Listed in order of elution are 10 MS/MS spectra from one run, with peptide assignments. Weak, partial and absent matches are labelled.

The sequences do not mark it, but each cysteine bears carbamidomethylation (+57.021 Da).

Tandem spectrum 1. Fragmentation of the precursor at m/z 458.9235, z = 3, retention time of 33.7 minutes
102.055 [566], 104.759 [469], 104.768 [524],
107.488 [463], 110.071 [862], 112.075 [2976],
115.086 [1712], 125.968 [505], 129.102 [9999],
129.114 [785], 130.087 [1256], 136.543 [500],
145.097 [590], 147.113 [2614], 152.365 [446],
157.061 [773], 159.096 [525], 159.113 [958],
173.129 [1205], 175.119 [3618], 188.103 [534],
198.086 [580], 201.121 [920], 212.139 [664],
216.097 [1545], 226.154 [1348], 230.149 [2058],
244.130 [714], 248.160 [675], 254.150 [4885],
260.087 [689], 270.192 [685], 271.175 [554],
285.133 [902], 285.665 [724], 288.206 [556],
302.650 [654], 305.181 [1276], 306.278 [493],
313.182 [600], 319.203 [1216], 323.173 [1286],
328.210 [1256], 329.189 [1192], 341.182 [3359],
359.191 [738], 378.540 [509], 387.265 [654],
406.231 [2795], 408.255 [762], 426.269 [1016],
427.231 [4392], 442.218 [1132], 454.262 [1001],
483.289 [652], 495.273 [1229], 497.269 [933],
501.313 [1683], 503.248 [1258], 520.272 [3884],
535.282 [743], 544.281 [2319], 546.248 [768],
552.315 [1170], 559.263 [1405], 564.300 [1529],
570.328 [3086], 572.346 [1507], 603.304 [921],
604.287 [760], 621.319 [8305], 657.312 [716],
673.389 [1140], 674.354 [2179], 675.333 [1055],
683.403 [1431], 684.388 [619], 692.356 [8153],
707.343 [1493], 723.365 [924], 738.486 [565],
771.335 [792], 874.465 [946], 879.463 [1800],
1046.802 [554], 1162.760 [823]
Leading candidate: TKPK(+27.99)SIATNTGTK
Conf.: 85%
Order taken from the database: T1-K2, P3-K4
Identified fragments:
129.102,y1-H2O
130.087,y1-NH3
147.113,y1
212.139,b2-H2O
230.149,b2
248.160,y2
285.665,b5^2+
302.650,y6-NH3^2+
305.181,y3
323.173,int. PK(+27.99)S-H2O
341.182,int. PK(+27.99)S
406.231,y4
454.262,int. PK(+27.99)SI
483.289,b4
503.248,y5-NH3
520.272,y5
552.315,b5-H2O
564.300,b11^2+
570.328,b5
603.304,y6-H2O
604.287,y6-NH3
621.319,y6
674.354,y7-H2O
675.333,y7-NH3
683.403,b6
692.356,y7
874.465,y9-H2O

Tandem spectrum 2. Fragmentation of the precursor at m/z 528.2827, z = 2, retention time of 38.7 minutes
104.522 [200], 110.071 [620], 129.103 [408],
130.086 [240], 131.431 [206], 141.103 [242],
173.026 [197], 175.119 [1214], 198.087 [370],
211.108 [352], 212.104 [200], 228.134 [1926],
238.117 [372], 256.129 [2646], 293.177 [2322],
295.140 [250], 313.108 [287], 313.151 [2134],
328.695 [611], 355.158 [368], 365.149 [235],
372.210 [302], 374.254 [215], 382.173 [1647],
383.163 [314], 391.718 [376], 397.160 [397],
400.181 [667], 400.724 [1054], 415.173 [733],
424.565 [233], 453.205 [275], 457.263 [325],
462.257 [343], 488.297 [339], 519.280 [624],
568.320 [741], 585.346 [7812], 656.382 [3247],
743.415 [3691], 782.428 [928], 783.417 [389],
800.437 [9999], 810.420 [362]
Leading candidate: (+27.99)-NIGSAPNAKR
Conf.: 85%
Order taken from the database: A8-K9
Identified fragments:
175.119,y1
212.104,int. PN
228.134,a2
238.117,b2-H2O
256.129,b2
293.177,y5^2+
295.140,b3-H2O
313.151,b3
328.695,y6^2+
372.210,y7^2+
374.254,y3
382.173,b4-H2O
391.718,y8-H2O^2+
400.181,b4
400.724,y8^2+
453.205,b5-H2O
457.263,y9^2+
488.297,y4
519.280,p-H2O^2+
568.320,y5-NH3
585.346,y5
656.382,y6
743.415,y7
782.428,y8-H2O
783.417,y8-NH3
800.437,y8

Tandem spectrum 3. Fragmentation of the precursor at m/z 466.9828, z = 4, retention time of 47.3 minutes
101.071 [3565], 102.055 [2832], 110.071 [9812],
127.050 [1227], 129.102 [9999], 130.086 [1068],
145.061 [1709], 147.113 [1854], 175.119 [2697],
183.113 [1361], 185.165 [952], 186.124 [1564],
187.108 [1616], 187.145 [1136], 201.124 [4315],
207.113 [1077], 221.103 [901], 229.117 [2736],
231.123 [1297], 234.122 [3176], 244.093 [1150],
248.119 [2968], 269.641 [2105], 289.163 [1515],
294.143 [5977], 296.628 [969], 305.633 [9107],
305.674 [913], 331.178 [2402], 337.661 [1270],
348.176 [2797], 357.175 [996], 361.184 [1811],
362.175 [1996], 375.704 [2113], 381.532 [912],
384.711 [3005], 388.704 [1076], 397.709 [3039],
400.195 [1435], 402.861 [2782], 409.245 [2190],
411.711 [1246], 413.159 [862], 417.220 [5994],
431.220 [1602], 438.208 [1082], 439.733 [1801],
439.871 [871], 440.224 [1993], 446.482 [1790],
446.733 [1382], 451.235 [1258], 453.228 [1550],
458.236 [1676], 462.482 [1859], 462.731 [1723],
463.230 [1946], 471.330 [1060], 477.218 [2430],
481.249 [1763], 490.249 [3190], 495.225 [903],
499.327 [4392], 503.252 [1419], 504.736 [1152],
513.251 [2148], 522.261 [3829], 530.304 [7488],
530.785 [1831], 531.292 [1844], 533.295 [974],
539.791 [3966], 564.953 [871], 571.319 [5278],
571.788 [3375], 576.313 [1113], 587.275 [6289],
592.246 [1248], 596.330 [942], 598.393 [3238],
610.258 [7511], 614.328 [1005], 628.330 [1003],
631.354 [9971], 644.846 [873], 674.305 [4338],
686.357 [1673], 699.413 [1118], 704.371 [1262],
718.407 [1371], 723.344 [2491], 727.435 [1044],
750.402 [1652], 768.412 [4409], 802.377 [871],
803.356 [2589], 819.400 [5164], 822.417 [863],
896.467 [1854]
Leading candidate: (+27.99)-GSGKHDLVM(+15.99)QHTLQNR
Conf.: 40%
Alternatives: GSGK(+27.99)HDLVM(+15.99)QHTLQNR (confidence 5%)
Identified fragments for the leading candidate:
101.071,immonium Q
110.071,immonium H
145.061,a2
175.119,y1
186.124,int. GK
201.124,int. DL-CO
229.117,int. DL
248.119,b5^2+
289.163,y2
296.628,b6-H2O^2+
305.633,b6^2+
362.175,b7^2+
375.704,y6-H2O^2+
381.532,y9^3+
384.711,y6^2+
400.195,y3-NH3
411.711,b8^2+
413.159,int. M(+15.99)QH
417.220,y3
438.208,int. GKHD
439.733,y7-H2O^2+
440.224,y7-NH3^2+
462.482,p-H2O^4+
462.731,p-NH3^4+
477.218,b5-H2O
495.225,b5
503.252,y12^3+
513.251,y8-H2O^2+
522.261,y8^2+
530.304,y4
539.791,y9-CH4SO^2+
564.953,y14^3+
571.788,y9^2+
592.246,b6-H2O
596.330,y10-CH4SO^2+
610.258,b6
614.328,y5-NH3
628.330,y10^2+
631.354,y5
723.344,b7
750.402,y6-H2O
768.412,y6
822.417,b8
896.467,y7

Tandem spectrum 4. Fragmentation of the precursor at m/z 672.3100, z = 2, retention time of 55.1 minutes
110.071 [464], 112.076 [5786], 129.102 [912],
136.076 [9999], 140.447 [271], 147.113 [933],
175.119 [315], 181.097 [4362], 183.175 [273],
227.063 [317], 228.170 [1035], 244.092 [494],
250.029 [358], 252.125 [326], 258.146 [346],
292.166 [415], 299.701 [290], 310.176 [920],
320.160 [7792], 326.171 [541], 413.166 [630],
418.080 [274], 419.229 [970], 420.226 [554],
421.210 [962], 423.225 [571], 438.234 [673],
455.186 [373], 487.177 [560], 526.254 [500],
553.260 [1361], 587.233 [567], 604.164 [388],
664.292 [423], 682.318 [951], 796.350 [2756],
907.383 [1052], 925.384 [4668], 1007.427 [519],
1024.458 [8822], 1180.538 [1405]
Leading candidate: YK(+27.99)VENEDQYK
Conf.: 90%
Order taken from the database: none
Identified fragments:
129.102,y1-H2O
136.076,immonium Y
147.113,y1
244.092,int. EN
292.166,a2
310.176,y2
320.160,b2
419.229,b3
420.226,y3-H2O
421.210,y3-NH3
438.234,y3
487.177,int. NEDQ
553.260,y4
664.292,y5-H2O
682.318,y5
796.350,y6
907.383,y7-H2O
925.384,y7
1007.427,y8-NH3
1024.458,y8
1180.538,y9

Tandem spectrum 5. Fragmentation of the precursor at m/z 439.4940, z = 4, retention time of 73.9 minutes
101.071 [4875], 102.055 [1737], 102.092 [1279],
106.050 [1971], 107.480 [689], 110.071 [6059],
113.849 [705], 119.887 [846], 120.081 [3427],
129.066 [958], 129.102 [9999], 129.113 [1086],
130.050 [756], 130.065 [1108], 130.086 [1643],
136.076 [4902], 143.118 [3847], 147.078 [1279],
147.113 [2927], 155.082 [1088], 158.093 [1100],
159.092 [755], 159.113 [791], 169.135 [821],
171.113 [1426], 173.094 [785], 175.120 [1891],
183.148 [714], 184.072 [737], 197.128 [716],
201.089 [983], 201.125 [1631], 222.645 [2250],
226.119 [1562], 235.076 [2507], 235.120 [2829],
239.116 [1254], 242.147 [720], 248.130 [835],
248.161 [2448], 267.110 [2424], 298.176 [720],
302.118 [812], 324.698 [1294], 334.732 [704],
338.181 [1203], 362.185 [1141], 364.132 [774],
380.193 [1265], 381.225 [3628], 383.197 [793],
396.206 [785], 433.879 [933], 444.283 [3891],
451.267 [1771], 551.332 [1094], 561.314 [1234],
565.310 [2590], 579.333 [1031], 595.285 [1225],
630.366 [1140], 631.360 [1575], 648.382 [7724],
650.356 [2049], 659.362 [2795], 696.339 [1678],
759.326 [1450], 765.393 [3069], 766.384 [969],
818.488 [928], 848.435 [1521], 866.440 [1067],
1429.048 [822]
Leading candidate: AVAHTVADTLQPGLPHK
Conf.: 99%
Order taken from the database: A1-V2, H4-V6, L10-Q11, G13-L14, P15-H16
Identified fragments:
101.071,immonium Q
110.071,immonium H
129.102,y1-H2O
130.086,y1-NH3
143.118,a2
147.113,y1
171.113,b2
242.147,b3
324.698,y6^2+
338.181,int. HTV
381.225,y3
383.197,b8^2+
551.332,y5
561.314,b6-H2O
579.333,b6
631.360,y6-NH3
648.382,y6
650.356,b7
765.393,b8
848.435,b9-H2O
866.440,b9

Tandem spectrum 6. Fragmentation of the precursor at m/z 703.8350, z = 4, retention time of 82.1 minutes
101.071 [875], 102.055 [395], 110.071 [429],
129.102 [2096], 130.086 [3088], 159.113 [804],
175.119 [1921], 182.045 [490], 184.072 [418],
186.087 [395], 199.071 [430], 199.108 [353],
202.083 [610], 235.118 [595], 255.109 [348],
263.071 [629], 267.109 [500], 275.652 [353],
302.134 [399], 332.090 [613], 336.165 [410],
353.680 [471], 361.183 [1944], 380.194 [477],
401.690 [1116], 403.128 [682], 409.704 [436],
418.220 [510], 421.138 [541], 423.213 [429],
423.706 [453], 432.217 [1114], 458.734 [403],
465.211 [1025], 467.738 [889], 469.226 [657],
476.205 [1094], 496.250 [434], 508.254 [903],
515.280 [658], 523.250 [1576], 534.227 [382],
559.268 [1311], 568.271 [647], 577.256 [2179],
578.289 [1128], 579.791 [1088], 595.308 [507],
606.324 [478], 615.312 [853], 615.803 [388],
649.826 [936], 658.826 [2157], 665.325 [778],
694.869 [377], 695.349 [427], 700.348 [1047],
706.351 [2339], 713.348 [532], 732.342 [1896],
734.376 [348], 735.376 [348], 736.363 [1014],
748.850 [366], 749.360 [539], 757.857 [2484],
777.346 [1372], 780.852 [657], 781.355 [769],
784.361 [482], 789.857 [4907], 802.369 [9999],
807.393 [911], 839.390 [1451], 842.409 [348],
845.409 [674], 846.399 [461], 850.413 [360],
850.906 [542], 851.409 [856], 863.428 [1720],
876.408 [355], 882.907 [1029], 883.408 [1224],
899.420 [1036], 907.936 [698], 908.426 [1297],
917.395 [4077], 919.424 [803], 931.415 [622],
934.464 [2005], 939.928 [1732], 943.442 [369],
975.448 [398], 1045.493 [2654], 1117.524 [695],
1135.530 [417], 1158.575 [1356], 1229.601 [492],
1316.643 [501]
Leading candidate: unidentified

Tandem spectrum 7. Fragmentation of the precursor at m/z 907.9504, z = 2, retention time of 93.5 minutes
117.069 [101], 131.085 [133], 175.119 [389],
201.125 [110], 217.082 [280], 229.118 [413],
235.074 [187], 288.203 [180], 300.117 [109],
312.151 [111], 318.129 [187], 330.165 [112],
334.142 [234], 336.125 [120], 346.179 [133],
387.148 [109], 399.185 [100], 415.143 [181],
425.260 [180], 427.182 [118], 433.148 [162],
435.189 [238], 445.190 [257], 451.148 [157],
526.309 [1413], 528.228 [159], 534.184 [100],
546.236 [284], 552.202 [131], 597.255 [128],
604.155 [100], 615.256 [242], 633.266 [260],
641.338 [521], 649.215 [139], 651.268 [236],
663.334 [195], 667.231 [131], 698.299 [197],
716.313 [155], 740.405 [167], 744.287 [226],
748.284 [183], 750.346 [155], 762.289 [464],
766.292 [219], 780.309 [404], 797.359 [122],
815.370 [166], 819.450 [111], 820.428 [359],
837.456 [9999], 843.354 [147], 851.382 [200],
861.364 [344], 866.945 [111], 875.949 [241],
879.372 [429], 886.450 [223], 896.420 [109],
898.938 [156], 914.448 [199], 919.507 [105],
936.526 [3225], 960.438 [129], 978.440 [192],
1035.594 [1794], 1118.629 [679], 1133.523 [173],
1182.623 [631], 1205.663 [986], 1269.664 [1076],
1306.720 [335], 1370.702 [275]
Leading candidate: LDTDTSM(+15.99)VVPVDTHIR
Conf.: 99%
Order taken from the database: L1-D2
Identified fragments:
175.119,y1
201.125,a2
217.082,int. DT
229.118,b2
235.074,int. SM(+15.99)
288.203,y2
300.117,int. TDT-H2O
312.151,b3-H2O
318.129,int. TDT
330.165,b3
334.142,int. SM(+15.99)V
336.125,int. TSM(+15.99)
346.179,int. M(+15.99)VV
425.260,y3
427.182,b4-H2O
435.189,int. TSM(+15.99)V
445.190,b4
451.148,int. DTSM(+15.99)
526.309,y4
528.228,b5-H2O
546.236,b5
615.256,b6-H2O
633.266,b6
641.338,y5
716.313,b7-CH4SO
740.405,y6
762.289,b7-H2O
780.309,b7
819.450,y7-H2O
820.428,y7-NH3
837.456,y7
851.382,a8
861.364,b8-H2O
875.949,p-CH4SO^2+
879.372,b8
898.938,p-H2O^2+
914.448,b9-CH4SO
919.507,y8-NH3
936.526,y8
960.438,b9-H2O
978.440,b9
1035.594,y9
1118.629,y10-CH4SO
1182.623,y10
1205.663,y11-CH4SO
1269.664,y11
1370.702,y12

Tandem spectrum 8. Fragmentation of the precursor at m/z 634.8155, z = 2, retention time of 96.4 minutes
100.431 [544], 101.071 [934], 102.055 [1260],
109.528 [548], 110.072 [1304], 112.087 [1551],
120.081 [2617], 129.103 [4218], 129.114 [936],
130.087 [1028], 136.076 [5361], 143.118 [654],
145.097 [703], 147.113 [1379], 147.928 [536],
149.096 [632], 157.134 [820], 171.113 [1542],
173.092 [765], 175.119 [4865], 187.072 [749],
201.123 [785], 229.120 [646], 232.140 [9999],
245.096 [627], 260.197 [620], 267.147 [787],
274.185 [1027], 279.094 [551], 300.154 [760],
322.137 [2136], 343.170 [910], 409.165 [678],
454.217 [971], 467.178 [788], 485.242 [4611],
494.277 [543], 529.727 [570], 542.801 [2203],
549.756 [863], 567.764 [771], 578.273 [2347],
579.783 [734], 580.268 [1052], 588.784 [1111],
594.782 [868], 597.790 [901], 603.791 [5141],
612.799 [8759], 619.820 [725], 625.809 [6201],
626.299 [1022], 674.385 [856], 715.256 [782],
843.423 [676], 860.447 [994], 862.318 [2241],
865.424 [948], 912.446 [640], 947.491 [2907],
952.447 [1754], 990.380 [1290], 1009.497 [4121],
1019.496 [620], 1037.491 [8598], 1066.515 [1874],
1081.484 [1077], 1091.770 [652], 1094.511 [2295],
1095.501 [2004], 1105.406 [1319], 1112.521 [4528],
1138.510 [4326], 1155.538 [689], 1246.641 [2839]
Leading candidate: IGESWVITEGR and a sodium ion in place of a proton (+21.982 Da), position not fixed by the fragments
Conf.: 90%
Identified fragments:
102.055,immonium E
112.087,immonium R-NH3
129.114,immonium R
143.118,a2
171.113,b2
175.119,y1
232.140,y2
322.137,b3
343.170,y3-H2O
409.165,b4
549.756,y9^2+
578.273,y10^2+
625.809,p-H2O^2+
626.299,p-NH3^2+
674.385,y6
947.491,y8
1009.497,a9
1037.491,b9
1066.515,a10
1081.484,y9-NH3
1094.511,b10
1138.510,y10-NH3
1155.538,y10

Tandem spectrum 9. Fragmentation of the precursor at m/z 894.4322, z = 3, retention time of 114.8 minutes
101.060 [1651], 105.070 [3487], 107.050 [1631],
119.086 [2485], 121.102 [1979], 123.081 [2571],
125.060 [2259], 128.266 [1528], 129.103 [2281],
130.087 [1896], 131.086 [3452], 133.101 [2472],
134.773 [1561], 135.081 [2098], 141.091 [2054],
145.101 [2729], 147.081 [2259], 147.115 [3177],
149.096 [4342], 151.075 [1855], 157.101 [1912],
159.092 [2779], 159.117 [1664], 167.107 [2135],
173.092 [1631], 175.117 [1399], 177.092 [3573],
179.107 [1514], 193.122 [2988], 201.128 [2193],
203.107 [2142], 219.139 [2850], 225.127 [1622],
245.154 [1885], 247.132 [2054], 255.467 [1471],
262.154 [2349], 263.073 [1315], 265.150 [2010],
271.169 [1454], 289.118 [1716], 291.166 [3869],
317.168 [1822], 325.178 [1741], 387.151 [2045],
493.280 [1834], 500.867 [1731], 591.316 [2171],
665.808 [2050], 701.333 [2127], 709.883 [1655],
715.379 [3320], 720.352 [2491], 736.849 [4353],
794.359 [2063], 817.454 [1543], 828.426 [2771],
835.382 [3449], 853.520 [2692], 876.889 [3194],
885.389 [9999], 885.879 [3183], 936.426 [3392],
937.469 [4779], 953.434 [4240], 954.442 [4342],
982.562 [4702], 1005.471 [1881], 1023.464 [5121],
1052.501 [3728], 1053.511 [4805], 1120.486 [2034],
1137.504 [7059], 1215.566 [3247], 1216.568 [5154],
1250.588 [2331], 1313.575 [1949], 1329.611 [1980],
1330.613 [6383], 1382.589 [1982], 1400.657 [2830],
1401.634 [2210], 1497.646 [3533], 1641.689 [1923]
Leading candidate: KLQIEQLEWDM(+15.99)LNSTDETEVSR at M+1
Conf.: 65%
Alternatives: KLQIEQLEW(+15.99)DMLNSTDETEVSR at M+1 (confidence 30%)
Identified fragments for the leading candidate:
159.092,immonium W
175.117,y1
262.154,y2
591.316,y5
720.352,y6
835.382,y7
853.520,b7
936.426,y8
982.562,b8
1023.464,y9
1120.486,y10-NH3
1137.504,y10
1250.588,y11

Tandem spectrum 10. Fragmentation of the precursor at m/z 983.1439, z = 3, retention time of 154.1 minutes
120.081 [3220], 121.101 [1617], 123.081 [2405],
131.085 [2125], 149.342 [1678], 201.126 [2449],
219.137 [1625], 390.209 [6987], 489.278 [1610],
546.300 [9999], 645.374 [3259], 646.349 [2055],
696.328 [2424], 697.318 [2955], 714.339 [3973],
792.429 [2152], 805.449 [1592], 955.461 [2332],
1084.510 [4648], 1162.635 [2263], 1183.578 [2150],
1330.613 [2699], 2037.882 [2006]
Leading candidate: ATAGEANVPFLSVSGSEFVEM(+31.99)FVGVGASR
Conf.: 40%
Identified fragments:
120.081,immonium F
390.209,y4
489.278,y5
546.300,y6
645.374,y7
696.328,b8-H2O
697.318,b8-NH3
714.339,b8
792.429,y8
955.461,y9
1084.510,y10
1183.578,y11

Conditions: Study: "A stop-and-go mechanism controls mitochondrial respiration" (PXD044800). The sample under study is from Saccharomyces cerevisiae. The study asks how assembly of respiratory complex IV and ATP synthase (complex V) is coordinated in yeast mitochondria, identifying the protein Mra1 as a brake on complex IV assembly. Mitochondria from wild-type and knockout yeast were analysed by complexome profiling (blue-native gel slices) and by differential label-free proteomics of triplicate mitochondrial preparations. Experimental condition: material: mitochondria. Cleavage enzyme: trypsin. Data were collected on Orbitrap Exploris 480.